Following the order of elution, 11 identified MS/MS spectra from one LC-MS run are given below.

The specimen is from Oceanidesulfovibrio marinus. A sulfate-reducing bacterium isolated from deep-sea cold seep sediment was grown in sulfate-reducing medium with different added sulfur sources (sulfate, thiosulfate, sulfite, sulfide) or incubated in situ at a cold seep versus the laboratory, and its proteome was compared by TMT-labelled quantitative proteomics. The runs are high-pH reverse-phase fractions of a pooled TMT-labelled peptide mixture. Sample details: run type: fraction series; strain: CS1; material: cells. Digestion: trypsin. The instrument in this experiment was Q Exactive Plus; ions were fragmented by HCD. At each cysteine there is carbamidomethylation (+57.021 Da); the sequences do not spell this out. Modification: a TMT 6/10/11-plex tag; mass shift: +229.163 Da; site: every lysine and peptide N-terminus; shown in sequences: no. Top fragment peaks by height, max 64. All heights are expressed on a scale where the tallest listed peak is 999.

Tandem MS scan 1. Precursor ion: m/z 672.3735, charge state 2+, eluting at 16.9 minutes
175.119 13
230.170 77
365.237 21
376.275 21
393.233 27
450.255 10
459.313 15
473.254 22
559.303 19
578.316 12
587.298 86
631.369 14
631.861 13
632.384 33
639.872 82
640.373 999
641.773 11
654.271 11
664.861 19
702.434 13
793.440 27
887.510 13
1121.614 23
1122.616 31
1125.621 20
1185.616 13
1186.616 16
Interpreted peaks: y1 at 376.275, b1 at 393.233, b2 at 450.255, b3 at 578.316, y2-64 at 459.313, y5-64 at 702.434, y7-64 at 887.510, a1 at 365.237, prec-64^2+ at 640.373, tag ion at 230.170
Possible peptides: {"YGQGSVM[+15.9949]K": "probable"}
Share of listed intensity explained: 73%
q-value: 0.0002
Organism: Oceanidesulfovibrio marinus

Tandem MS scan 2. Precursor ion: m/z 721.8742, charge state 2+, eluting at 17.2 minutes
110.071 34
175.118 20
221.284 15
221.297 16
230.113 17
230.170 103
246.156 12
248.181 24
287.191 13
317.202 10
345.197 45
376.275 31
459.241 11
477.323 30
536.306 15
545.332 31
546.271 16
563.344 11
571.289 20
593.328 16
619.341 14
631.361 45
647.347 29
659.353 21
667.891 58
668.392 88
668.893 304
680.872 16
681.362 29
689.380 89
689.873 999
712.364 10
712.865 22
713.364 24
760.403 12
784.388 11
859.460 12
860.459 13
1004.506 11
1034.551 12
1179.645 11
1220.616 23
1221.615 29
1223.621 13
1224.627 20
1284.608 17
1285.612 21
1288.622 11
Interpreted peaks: y1 at 376.275, y2 at 536.306, y4 at 784.388, b1 at 345.197, b2 at 459.241, b3 at 546.271, b4 at 659.353, b5 at 760.403, y3-64 at 619.341, y7-64 at 1034.551, a1 at 317.202, a4 at 631.361, prec-64^2+ at 689.873, prec-18^2+ at 712.865, prec-17^2+ at 713.364, tag ion at 230.170
Possible peptides: {"DNSITM[+15.9949]CK": "probable"}
Share of listed intensity explained: 57%
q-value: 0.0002

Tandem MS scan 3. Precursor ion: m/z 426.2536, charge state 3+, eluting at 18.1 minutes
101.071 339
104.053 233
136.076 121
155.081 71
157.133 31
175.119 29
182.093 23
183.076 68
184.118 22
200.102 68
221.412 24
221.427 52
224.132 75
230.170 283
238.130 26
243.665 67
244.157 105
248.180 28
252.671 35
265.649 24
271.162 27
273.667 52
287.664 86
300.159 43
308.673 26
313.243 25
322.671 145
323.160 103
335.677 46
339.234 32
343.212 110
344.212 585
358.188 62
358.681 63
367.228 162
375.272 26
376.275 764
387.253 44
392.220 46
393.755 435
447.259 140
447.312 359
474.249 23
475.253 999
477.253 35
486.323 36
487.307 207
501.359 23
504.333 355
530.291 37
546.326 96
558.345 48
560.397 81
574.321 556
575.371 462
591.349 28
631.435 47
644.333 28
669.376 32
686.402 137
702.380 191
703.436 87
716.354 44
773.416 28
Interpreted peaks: y1 at 376.275, y2 at 504.333, y2^2+ at 252.671, y3 at 575.371, b1 at 344.212, b2 at 475.253, b3 at 574.321, b4 at 702.380, b5 at 773.416, y2-18 at 486.323, y2-17 at 487.307, y2-17^2+ at 244.157, y3-17 at 558.345, y4-17 at 686.402, a2 at 447.259, a3 at 546.326, internal QA at 200.102, immonium Q at 101.071, immonium M at 104.053, tag ion at 230.170
Possible peptides: {"NMVQAQK": "secure"}
Share of listed intensity explained: 65%
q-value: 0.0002
Organism: Oceanidesulfovibrio marinus

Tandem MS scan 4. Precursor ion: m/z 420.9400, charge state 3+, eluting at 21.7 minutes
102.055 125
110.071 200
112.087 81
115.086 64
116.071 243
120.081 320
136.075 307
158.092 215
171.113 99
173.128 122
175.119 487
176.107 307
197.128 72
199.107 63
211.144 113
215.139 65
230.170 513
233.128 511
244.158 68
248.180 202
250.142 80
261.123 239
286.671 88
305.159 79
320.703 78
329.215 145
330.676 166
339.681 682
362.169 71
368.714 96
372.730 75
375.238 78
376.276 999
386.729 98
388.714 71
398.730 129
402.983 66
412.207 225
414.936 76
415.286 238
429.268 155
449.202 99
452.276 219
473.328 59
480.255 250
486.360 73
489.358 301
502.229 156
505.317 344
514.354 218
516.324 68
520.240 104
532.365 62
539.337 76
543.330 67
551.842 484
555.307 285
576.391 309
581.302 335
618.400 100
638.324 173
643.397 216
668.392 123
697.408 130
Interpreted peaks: y1 at 376.276, y2 at 489.358, y3 at 576.391, b3^2+ at 286.671, b5^2+ at 386.729, y6-18^2+ at 429.268, b3-17 at 555.307, b4-17 at 668.392, prec-18^3+ at 414.936, immonium E at 102.055, immonium R-17 at 112.087, tag ion at 230.170
Possible peptides: {"REGISLK": "secure"}
Share of listed intensity explained: 26%
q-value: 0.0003
Organism: Oceanidesulfovibrio marinus

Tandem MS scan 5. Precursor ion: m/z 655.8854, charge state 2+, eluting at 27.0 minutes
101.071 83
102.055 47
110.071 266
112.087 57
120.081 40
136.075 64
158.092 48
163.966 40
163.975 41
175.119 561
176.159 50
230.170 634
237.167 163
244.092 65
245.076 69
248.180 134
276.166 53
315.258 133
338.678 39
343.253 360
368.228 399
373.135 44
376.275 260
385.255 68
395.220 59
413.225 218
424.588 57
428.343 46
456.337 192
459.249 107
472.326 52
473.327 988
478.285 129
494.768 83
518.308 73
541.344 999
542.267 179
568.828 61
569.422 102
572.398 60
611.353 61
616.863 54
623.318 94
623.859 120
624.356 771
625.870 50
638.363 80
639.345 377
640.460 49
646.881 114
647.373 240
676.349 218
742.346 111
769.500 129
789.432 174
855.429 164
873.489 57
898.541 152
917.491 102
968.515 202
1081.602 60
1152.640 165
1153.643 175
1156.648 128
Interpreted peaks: y1 at 175.119, y2 at 276.166, y3 at 413.225, y4 at 542.267, y6 at 742.346, y7 at 855.429, y8 at 968.515, b1 at 343.253, b2 at 456.337, b3 at 569.422, b4 at 640.460, b5 at 769.500, b6 at 898.541, b7^2+ at 518.308, b8^2+ at 568.828, y1-17 at 158.092, a1 at 315.258, a2 at 428.343, prec-18^2+ at 646.881, prec-17^2+ at 647.373, immonium E at 102.055, immonium H at 110.071, immonium R-17 at 112.087, tag ion at 230.170
Possible peptides: {"LILAEEHTR": "secure"}
Share of listed intensity explained: 38%
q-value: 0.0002
Organism: Oceanidesulfovibrio marinus

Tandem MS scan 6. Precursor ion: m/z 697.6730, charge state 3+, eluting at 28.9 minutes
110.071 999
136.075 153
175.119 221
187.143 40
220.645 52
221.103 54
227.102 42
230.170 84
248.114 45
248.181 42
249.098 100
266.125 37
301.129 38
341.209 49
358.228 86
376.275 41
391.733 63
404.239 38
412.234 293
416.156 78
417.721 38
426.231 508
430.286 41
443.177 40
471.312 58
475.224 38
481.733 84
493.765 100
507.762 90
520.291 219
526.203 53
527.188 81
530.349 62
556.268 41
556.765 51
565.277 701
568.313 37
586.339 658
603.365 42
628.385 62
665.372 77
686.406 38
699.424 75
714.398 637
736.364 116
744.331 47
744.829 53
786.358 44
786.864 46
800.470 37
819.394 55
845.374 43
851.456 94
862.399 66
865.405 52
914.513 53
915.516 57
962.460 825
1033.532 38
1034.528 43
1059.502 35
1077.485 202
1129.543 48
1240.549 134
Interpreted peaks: y1 at 175.119, y4 at 520.291, y6 at 736.364, y7 at 865.405, y8 at 962.460, y8^2+ at 481.733, y9 at 1077.485, y10 at 1240.549, b1 at 358.228, b2 at 471.312, b3 at 586.339, b4 at 714.398, b5 at 851.456, b5^2+ at 426.231, b6^2+ at 507.762, b7 at 1129.543, b7^2+ at 565.277, b11^2+ at 786.358, y12-18^2+ at 744.331, y12-17^2+ at 744.829, b5-17^2+ at 417.721, b7-18^2+ at 556.268, b7-17^2+ at 556.765, a4 at 686.406, internal PE at 227.102, internal QH at 266.125, internal HY at 301.129, internal HYD at 416.156, internal DPET at 443.177, immonium H at 110.071, immonium Y at 136.075, tag ion at 230.170, b11^2+ M+1 at 786.864
Possible peptides: {"QLDQHYDPETDLMTR": "secure"}
Share of listed intensity explained: 77%
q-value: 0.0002

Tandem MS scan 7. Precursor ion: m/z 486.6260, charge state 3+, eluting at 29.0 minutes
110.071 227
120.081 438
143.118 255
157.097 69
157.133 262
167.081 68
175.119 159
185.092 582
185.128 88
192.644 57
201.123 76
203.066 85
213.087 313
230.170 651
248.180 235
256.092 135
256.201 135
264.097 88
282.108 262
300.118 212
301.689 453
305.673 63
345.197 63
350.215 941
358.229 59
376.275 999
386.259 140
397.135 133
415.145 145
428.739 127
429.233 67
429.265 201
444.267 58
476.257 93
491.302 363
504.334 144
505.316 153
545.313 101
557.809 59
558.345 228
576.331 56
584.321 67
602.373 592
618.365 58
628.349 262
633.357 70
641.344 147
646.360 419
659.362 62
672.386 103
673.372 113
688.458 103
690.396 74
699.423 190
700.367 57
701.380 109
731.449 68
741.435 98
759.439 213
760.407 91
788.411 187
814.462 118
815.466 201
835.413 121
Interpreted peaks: y1 at 376.275, y2 at 505.316, y3 at 602.373, y3^2+ at 301.689, y4 at 699.423, y4^2+ at 350.215, b1 at 345.197, b2 at 444.267, b3 at 545.313, b4 at 646.360, b5 at 759.439, b4-18 at 628.349, b5-18 at 741.435, a4 at 618.365, a5 at 731.449, tag ion at 230.170
Possible peptides: {"DVTTLPPEK": "secure"}
Share of listed intensity explained: 42%
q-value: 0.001
Organism: Oceanidesulfovibrio marinus

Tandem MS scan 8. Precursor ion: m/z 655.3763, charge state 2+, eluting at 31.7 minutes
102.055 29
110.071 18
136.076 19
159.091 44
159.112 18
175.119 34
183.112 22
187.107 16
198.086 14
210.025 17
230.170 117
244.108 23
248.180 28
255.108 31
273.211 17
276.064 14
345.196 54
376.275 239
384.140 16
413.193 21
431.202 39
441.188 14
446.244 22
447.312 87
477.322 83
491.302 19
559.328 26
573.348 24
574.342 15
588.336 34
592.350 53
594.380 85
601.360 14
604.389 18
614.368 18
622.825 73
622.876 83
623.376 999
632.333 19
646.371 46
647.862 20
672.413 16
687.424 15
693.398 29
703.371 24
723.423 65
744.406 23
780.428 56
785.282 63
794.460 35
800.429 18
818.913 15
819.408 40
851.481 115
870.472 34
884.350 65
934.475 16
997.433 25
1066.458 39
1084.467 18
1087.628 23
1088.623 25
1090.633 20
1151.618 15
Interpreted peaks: y1 at 376.275, y2 at 491.302, y3 at 604.389, b1 at 345.196, b2 at 446.244, b3 at 559.328, b6 at 934.475, y4-64 at 687.424, b6-64 at 870.472, prec-64^2+ at 623.376, prec-18^2+ at 646.371, tag ion at 230.170
Possible peptides: {"DTLM[+15.9949]LDK": "probable"}
Share of listed intensity explained: 48%
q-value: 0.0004
Organism: Oceanidesulfovibrio marinus

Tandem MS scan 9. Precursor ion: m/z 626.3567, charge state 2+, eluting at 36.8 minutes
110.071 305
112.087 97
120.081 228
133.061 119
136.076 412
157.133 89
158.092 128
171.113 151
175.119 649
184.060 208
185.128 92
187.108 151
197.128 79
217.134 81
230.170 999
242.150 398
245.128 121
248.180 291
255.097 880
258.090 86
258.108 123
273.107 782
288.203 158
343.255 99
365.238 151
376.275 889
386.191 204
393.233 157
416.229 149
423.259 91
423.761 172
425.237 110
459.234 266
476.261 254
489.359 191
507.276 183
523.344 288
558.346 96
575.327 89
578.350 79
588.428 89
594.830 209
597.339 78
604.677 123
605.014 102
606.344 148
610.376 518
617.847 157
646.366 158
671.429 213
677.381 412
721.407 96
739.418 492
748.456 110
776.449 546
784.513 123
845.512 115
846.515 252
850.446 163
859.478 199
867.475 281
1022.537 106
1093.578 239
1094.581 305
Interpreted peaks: y1 at 175.119, y4 at 476.261, y5 at 575.327, y6 at 646.366, y8 at 859.478, b1 at 393.233, b2 at 507.276, b3 at 606.344, b4 at 677.381, b5 at 776.449, y1-17 at 158.092, y4-17 at 459.234, a1 at 365.238, a3 at 578.350, a5 at 748.456, prec-17^2+ at 617.847, immonium R-17 at 112.087, immonium F at 120.081, immonium Y at 136.076, tag ion at 230.170
Possible peptides: {"YNVAVPFGR": "secure"}
Share of listed intensity explained: 35%
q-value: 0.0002

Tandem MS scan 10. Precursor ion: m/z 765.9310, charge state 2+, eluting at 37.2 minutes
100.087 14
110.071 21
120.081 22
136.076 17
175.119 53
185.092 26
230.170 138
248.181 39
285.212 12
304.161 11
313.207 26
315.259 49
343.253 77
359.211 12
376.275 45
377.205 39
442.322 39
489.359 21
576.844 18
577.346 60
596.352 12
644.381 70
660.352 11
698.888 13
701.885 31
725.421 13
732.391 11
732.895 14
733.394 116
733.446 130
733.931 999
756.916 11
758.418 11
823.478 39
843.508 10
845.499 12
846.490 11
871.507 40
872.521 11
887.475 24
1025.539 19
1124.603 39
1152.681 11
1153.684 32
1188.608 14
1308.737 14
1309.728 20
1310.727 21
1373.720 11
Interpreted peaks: y1 at 175.119, y6 at 660.352, y8 at 887.475, y11 at 1188.608, b1 at 343.253, b2 at 442.322, b4 at 644.381, b6 at 871.507, y6-64 at 596.352, y8-64 at 823.478, y10-64 at 1025.539, y11-64 at 1124.603, a1 at 315.259, a6 at 843.508, prec-64^2+ at 733.931, prec-18^2+ at 756.916, tag ion at 230.170
Possible peptides: {"IVSDLNPGLAM[+15.9949]R": "probable"}
Share of listed intensity explained: 66%
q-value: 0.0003

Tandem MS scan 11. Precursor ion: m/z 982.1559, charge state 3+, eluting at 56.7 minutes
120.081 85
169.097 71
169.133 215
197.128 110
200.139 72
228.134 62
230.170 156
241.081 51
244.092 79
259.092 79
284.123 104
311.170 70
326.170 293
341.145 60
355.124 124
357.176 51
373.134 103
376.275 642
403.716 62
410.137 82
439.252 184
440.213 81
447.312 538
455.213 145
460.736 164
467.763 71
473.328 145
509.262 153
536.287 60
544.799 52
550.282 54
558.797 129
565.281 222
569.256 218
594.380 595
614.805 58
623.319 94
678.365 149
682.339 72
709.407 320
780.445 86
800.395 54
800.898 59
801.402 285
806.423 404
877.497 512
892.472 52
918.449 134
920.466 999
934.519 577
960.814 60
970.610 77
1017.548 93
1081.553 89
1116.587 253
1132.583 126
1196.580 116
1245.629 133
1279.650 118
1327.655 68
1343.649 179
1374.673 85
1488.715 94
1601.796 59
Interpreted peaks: y1 at 376.275, y2 at 447.312, y3 at 594.380, y4 at 709.407, y5 at 780.445, y6 at 877.497, y6^2+ at 439.252, y7 at 934.519, y7^2+ at 467.763, y8 at 1081.553, y9 at 1196.580, y10 at 1343.649, b3 at 565.281, b4 at 678.365, b5 at 806.423, b6 at 920.466, b8 at 1116.587, b9 at 1245.629, b10 at 1374.673, b11 at 1488.715, b12 at 1601.796, y8-64 at 1017.548, y9-64 at 1132.583, y10-64 at 1279.650, a6 at 892.472, prec-64^3+ at 960.814, internal PA at 169.097, internal PV-28 at 169.133, internal PV at 197.128, internal NI-28 at 200.139, internal NI at 228.134, internal EE-18 at 241.081, internal EN at 244.092, internal EE at 259.092, internal PAD at 284.123, internal NPV at 311.170, internal PVE at 326.170, internal GPAD at 341.145, internal EEN-18 at 355.124, internal DLQ at 357.176, internal EEN at 373.134, internal FDM[+15.9949] at 410.137, internal NPVE at 440.213, internal PVEE at 455.213, internal PVEEN at 569.256, internal PVEENI at 682.339, immonium F at 120.081, tag ion at 230.170
Possible peptides: {"GYDLQNPVEENIFDM[+15.9949]GPADFAK": "secure"}
Share of listed intensity explained: 85%
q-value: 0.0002